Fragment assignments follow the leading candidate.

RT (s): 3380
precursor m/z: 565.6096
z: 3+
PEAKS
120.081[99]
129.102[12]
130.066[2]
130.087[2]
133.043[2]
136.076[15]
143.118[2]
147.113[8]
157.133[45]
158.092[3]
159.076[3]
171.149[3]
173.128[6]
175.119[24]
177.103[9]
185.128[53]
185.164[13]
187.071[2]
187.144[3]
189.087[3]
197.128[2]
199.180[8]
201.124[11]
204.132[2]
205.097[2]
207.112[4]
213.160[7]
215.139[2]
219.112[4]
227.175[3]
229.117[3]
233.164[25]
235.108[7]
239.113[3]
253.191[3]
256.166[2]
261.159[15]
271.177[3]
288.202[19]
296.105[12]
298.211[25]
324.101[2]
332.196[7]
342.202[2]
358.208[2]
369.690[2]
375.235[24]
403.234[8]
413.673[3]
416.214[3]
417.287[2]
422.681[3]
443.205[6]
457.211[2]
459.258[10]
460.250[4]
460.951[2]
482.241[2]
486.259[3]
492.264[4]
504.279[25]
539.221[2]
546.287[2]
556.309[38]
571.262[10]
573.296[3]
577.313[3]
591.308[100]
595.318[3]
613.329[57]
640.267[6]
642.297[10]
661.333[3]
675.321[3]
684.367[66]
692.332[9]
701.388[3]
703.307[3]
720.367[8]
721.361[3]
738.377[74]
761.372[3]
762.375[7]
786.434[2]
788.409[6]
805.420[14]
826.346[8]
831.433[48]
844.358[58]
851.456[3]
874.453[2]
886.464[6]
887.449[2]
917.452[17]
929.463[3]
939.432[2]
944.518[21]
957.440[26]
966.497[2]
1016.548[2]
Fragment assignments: 175.119 [y1]; 288.202 [y2]; 375.235 [y3]; 504.279 [y4]; 591.308 [y5]; 738.377 [y6]; 369.690 [y6²⁺]; 851.456 [y7]; 966.497 [y8]; 205.097 [b2]; 443.205 [b4]; 571.262 [b5]; 642.297 [b6]; 844.358 [b8]; 422.681 [b8²⁺]; 957.440 [b9]; 158.092 [y1-NH3]; 271.177 [y2-NH3]; 358.208 [y3-NH3]; 573.296 [y5-H2O]; 720.367 [y6-H2O]; 826.346 [b8-H2O]; 413.673 [b8-H2O²⁺]; 939.432 [b9-H2O]; 177.103 [a2]; 159.076 [AS internal]; 173.128 [SI-CO internal]; 201.124 [SI internal]; 207.112 [FS-CO internal]; 229.117 [DI internal]; 233.164 [IF-CO internal]; 235.108 [FS internal]; 239.113 [TH internal]; 261.159 [IF internal]; 120.081 [Imm-F]
Top hit: GFTHQASDIFSESIR
Est. probability: 99%
PTMs: none | Molecular formula: C74H111N21O25 | Mass error: +0.6 ppm | Bonds covered: 12 of 14 | From protein: Uncharacterized protein (A0A7M7LJE6) | Protein positions: 1293-1307 | Measured neutral mass: 1693.807 Da
Probable co-eluting peptide: AILFAGPPGTGK [z=2] - 147.113 [y1]; 185.128 [b2]; 204.132 [y2]; 298.211 [b3]; 459.258 [y5]; 556.309 [y6]; 613.329 [y7]; 684.367 [y8]; 831.433 [y9]; 944.518 [y10]

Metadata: Material from Nasonia vitripennis was analysed. Digestion enzyme: trypsin. Tandem mass spectra were obtained on Q Exactive HF.